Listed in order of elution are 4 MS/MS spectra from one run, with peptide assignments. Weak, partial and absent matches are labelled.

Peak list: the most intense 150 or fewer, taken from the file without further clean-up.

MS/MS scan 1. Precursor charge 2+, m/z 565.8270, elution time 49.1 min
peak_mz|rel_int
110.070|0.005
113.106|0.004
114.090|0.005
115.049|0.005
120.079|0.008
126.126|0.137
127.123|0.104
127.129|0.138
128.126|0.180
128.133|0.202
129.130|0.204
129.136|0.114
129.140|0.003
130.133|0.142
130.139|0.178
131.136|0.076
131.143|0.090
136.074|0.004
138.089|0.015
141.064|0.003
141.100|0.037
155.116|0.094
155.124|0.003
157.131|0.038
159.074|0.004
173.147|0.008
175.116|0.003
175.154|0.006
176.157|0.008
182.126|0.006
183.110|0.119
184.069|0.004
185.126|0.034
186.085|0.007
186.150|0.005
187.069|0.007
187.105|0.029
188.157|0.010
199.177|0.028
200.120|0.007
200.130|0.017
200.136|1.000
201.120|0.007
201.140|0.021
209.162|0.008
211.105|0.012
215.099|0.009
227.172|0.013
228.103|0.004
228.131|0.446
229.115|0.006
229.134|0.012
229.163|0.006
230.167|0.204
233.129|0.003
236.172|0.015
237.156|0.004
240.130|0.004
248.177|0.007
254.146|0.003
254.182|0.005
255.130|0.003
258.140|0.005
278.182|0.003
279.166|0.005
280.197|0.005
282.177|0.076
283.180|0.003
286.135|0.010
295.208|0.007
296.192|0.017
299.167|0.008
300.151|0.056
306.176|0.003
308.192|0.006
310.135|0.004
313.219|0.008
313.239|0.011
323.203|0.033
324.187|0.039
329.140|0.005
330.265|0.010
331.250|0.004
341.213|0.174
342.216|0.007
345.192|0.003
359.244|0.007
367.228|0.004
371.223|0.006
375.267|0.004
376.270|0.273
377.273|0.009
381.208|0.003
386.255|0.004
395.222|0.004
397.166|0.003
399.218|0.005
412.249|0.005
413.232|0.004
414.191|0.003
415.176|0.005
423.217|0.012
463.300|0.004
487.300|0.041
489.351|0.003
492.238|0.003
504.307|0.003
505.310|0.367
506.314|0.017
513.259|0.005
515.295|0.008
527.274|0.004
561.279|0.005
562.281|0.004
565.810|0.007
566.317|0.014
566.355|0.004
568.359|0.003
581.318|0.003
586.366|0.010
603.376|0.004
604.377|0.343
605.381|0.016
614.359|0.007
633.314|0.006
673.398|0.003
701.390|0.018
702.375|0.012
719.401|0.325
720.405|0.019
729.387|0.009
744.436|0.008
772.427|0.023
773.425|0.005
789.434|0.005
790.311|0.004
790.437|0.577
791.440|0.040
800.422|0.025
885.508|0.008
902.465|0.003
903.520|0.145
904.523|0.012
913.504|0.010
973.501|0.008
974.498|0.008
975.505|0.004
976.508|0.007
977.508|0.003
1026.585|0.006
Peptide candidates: {"NLIADVEK[TMT6plex]": 0.99}
Mods: a TMT 6/10/11-plex tag on K8
Error: -13.4 ppm
Bonds covered: 6 of 7
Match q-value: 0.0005
Observed mass: 1129.639 Da
Assigned peaks: 126.126 (reporter ion) | 127.123 (reporter ion) | 127.129 (reporter ion) | 128.126 (reporter ion) | 128.133 (reporter ion) | 129.130 (reporter ion) | 129.136 (reporter ion) | 129.140 (reporter ion) | 130.133 (reporter ion) | 130.139 (reporter ion) | 131.136 (reporter ion) | 131.143 (reporter ion) | 157.131 (internal IA-CO) | 159.074 (internal AD-CO) | 185.126 (internal IA) | 187.069 (internal AD) | 187.105 (internal DV-CO) | 199.177 (internal LI-CO) | 200.136 (a2) | 201.120 (internal VE-CO) | 201.140 (a2 isotope) | 211.105 (b2-NH3) | 215.099 (internal DV) | 227.172 (internal LI) | 228.131 (b2) | 229.115 (internal VE) | 229.134 (b2 isotope) | 230.167 (cleaved tag) | 286.135 (internal ADV) | 300.151 (internal IAD) | 313.219 (a3) | 323.203 (b3-H2O) | 324.187 (b3-NH3) | 341.213 (b3) | 342.216 (b3 isotope) | 359.244 (y1-NH3) | 376.270 (y1) | 377.273 (y1 isotope) | 395.222 (b4-NH3) | 399.218 (internal IADV) | 412.249 (b4) | 413.232 (internal LIAD) | 415.176 (internal ADVE) | 487.300 (y2-H2O) | 505.310 (y2) | 506.314 (y2 isotope) | 527.274 (b5) | 586.366 (y3-H2O) | 604.377 (y3) | 605.381 (y3 isotope) | 701.390 (y4-H2O) | 702.375 (y4-NH3) | 719.401 (y4) | 720.405 (y4 isotope) | 772.427 (y5-H2O) | 773.425 (y5-H2O isotope) | 790.437 (y5) | 791.440 (y5 isotope) | 885.508 (y6-H2O) | 903.520 (y6) | 904.523 (y6 isotope)

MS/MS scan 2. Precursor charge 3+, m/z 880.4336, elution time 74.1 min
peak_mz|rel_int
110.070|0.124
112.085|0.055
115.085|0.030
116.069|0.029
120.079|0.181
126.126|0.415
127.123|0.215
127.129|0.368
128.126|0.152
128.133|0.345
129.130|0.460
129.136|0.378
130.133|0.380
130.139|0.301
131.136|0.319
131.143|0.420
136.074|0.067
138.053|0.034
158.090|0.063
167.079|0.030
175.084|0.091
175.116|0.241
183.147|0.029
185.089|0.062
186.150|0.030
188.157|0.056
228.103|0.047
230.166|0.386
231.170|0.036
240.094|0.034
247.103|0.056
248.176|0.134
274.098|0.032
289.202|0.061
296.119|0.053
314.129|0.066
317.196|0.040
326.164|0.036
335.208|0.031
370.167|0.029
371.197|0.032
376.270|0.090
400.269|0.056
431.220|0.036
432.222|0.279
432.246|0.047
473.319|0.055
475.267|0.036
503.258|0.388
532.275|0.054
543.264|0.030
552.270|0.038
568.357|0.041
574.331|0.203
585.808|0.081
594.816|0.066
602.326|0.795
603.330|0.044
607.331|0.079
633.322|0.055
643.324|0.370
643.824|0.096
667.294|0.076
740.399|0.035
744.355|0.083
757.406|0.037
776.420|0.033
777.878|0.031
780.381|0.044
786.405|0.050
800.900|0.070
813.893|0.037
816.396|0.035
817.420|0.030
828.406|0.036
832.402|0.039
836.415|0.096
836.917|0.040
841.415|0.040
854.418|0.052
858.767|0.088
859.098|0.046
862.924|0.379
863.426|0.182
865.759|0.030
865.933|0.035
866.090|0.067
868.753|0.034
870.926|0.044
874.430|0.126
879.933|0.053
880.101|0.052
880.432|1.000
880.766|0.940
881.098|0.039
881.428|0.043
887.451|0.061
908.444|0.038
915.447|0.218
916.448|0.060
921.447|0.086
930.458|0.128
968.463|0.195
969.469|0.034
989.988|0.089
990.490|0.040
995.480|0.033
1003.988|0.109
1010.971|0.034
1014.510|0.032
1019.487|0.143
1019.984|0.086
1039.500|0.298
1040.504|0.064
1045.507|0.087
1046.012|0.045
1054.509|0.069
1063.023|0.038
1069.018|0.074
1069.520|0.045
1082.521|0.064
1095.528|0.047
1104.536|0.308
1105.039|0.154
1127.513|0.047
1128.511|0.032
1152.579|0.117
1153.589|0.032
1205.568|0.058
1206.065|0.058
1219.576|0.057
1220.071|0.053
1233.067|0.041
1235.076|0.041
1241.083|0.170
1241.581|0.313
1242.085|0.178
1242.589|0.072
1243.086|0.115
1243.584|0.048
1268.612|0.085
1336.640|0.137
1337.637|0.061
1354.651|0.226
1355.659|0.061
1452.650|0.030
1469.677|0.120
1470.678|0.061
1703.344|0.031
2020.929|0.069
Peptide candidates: {"[TMT6plex]-SDAVPSEVRDW[Oxidation]LASTFTQQTR": 0.90}
Mods: a TMT 6/10/11-plex tag on the N-terminus and oxidation on W11
Error: -15.2 ppm
Bonds covered: 16 of 20
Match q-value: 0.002
Observed mass: 2638.279 Da
Assigned peaks: 112.085 (immonium R-NH3) | 120.079 (immonium F) | 126.126 (reporter ion) | 127.123 (reporter ion) | 127.129 (reporter ion) | 128.126 (reporter ion) | 128.133 (reporter ion) | 129.130 (reporter ion) | 129.136 (reporter ion) | 130.133 (reporter ion) | 130.139 (reporter ion) | 131.136 (reporter ion) | 131.143 (reporter ion) | 158.090 (y1-NH3) | 167.079 (internal PS-H2O) | 175.116 (y1) | 185.089 (internal PS) | 230.166 (cleaved tag) | 231.170 (cleaved tag isotope) | 289.202 (a1) | 296.119 (internal PSE-H2O) | 314.129 (internal PSE) | 317.196 (b1) | 371.197 (internal VRD) | 432.222 (b2) | 475.267 (a3) | 503.258 (b3) | 532.275 (y4) | 574.331 (a4) | 585.808 (b9++) | 602.326 (b4) | 603.330 (b4 isotope) | 633.322 (y5) | 643.324 (b10++) | 643.824 (b10++ isotope) | 744.355 (b11++) | 780.381 (y6) | 786.405 (b6) | 800.900 (b12++) | 836.415 (b13++) | 836.917 (b13++ isotope) | 854.418 (y14-NH3++) | 862.924 (y14++) | 863.426 (y14++ isotope) | 870.926 (b14-H2O++) | 874.430 (precursor-H2O+++) | 880.432 (precursor+++) | 880.766 (precursor+++ isotope) | 881.098 (precursor+++ 2nd isotope) | 881.428 (precursor+++ 3rd isotope) | 887.451 (a7) | 915.447 (b7) | 916.448 (b7 isotope) | 921.447 (b15-H2O++) | 930.458 (b15++) | 968.463 (y8) | 969.469 (y8 isotope) | 995.480 (b16-NH3++) | 1003.988 (b16++) | 1010.971 (y17-NH3++) | 1014.510 (b8) | 1019.487 (y17++) | 1019.984 (y17++ isotope) | 1039.500 (y9) | 1040.504 (y9 isotope) | 1045.507 (b17-H2O++) | 1046.012 (b17-H2O++ isotope) | 1054.509 (b17++) | 1069.018 (y18++) | 1069.520 (y18++ isotope) | 1095.528 (y19-H2O++) | 1104.536 (y19++) | 1105.039 (y19++ isotope) | 1152.579 (y10) | 1153.589 (y10 isotope) | 1268.612 (b10-NH3) | 1336.640 (y11-H2O) | 1337.637 (y11-H2O isotope) | 1354.651 (y11) | 1355.659 (y11 isotope) | 1452.650 (y12-NH3) | 1469.677 (y12) | 1470.678 (y12 isotope) | 2020.929 (y17-NH3)

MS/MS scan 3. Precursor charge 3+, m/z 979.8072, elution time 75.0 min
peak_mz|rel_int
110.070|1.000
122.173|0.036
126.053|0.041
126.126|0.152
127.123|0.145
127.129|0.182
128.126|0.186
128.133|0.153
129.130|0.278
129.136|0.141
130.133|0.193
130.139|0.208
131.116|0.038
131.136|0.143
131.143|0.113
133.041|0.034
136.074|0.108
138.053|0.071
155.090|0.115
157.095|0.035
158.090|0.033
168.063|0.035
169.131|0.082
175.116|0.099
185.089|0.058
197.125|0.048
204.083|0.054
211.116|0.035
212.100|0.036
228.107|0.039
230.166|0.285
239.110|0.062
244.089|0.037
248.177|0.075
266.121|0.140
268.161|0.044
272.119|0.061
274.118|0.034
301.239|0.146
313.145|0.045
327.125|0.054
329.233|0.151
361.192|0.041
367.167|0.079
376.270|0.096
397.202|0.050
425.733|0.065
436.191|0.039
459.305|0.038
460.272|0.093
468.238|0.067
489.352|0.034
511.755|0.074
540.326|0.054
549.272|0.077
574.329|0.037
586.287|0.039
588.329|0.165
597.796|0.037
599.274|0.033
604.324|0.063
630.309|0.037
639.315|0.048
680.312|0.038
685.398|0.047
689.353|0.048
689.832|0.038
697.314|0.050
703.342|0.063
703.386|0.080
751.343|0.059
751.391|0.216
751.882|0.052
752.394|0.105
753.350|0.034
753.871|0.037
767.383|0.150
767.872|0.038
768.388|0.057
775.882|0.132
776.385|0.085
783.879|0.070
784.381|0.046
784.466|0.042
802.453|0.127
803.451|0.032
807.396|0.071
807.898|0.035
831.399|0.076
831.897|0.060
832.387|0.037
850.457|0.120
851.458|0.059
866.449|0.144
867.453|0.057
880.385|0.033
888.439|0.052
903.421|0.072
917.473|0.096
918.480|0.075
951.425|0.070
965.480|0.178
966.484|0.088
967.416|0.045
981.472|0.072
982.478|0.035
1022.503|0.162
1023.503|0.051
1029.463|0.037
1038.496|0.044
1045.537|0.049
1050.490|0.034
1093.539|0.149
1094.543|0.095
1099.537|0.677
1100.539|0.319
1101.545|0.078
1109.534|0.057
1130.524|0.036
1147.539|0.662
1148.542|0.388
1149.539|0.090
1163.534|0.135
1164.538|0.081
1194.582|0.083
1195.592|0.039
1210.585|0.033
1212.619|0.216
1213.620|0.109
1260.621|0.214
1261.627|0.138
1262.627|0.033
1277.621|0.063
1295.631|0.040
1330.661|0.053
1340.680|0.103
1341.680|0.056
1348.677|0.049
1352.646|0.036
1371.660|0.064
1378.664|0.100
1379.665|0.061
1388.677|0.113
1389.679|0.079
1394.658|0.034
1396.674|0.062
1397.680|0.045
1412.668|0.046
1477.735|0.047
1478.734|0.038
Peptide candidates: {"[TMT6plex]-VMQYVN[Deamidated]GATTTH[Oxidation]QLPVAEAMLTC[Carbamidomethyl]R": 0.99}
Mods: a TMT 6/10/11-plex tag on the N-terminus, deamidation on N6, oxidation on H12 and carbamidomethylation on C23
Error: -13.6 ppm
Bonds covered: 22 of 23
Observed mass: 2936.400 Da
Assigned peaks: 110.070 (immonium H) | 126.126 (reporter ion) | 127.123 (reporter ion) | 127.129 (reporter ion) | 128.126 (reporter ion) | 128.133 (reporter ion) | 129.130 (reporter ion) | 129.136 (reporter ion) | 130.133 (reporter ion) | 130.139 (reporter ion) | 131.136 (reporter ion) | 131.143 (reporter ion) | 133.041 (immonium C(cam)) | 136.074 (immonium Y) | 158.090 (y1-NH3) | 169.131 (internal PV-CO) | 175.116 (y1) | 197.125 (internal PV) | 230.166 (cleaved tag) | 244.089 (internal N[Deamidated]GA) | 268.161 (internal PVA) | 272.119 (internal VN[Deamidated]G) | 301.239 (a1) | 329.233 (b1) | 397.202 (internal PVAE) | 436.191 (y3) | 460.272 (b2) | 468.238 (internal PVAEA) | 549.272 (y4) | 588.329 (b3) | 599.274 (internal PVAEAM) | 680.312 (y5) | 751.343 (y6) | 751.391 (b4) | 752.394 (b4 isotope) | 850.457 (b5) | 851.458 (b5 isotope) | 880.385 (y7) | 951.425 (y8) | 965.480 (b6) | 966.484 (b6 isotope) | 1022.503 (b7) | 1023.503 (b7 isotope) | 1050.490 (y9) | 1093.539 (b8) | 1094.543 (b8 isotope) | 1130.524 (y10-NH3) | 1147.539 (y10) | 1148.542 (y10 isotope) | 1149.539 (y10 2nd isotope) | 1194.582 (b9) | 1195.592 (b9 isotope) | 1260.621 (y11) | 1261.627 (y11 isotope) | 1262.627 (y11 2nd isotope) | 1277.621 (b10-H2O) | 1295.631 (b10) | 1371.660 (y12-NH3) | 1378.664 (b11-H2O) | 1379.665 (b11-H2O isotope) | 1388.677 (y12) | 1389.679 (y12 isotope) | 1396.674 (b11) | 1397.680 (b11 isotope)

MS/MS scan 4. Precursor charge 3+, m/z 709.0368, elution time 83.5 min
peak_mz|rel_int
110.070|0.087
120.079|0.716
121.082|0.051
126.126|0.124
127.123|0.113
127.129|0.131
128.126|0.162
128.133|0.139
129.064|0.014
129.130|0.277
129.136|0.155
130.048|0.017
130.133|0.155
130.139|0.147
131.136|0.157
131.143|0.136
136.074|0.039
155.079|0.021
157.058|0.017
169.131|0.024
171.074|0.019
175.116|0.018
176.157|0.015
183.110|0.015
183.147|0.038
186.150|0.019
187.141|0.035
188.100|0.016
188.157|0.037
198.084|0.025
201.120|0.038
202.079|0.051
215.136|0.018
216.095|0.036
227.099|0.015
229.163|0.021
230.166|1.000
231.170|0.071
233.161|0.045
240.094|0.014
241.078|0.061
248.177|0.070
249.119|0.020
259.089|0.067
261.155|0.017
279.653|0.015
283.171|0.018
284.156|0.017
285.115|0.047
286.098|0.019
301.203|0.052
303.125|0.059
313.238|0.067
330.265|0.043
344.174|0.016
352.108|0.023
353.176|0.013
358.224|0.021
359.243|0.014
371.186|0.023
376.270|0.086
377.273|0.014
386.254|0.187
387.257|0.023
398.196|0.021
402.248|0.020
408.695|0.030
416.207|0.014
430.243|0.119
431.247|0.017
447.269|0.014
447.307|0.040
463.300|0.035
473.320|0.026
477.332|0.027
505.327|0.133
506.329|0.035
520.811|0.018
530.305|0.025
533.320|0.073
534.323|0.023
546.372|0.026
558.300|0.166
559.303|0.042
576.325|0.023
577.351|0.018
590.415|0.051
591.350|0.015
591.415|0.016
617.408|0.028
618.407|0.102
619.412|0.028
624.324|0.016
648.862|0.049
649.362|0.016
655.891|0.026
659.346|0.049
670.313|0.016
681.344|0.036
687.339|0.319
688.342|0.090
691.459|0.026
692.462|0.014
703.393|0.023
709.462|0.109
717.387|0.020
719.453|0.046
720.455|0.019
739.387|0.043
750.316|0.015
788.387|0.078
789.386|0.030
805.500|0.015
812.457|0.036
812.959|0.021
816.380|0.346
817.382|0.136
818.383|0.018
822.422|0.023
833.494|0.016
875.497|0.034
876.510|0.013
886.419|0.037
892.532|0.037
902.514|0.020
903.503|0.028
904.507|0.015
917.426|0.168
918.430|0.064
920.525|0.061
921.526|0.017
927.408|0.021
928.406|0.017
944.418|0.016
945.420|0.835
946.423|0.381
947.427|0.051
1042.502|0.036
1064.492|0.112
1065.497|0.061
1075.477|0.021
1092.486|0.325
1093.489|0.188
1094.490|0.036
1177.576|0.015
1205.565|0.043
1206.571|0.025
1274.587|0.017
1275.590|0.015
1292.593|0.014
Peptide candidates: not identified
Observed mass: 2124.089 Da

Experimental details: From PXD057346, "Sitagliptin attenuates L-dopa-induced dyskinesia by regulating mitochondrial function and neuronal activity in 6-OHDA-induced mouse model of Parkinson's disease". The origin of the sample is Mus musculus. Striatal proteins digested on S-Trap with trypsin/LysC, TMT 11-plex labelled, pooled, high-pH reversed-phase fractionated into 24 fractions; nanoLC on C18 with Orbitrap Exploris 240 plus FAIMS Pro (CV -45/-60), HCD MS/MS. The sample: run type: fraction series; material: striatum; mixed conditions: vehicle + L-dopa and sitagliptin + L-dopa; fraction: fraction 01. enzyme=trypsin. Instrument = Orbitrap Exploris 240; fragmentation = HCD.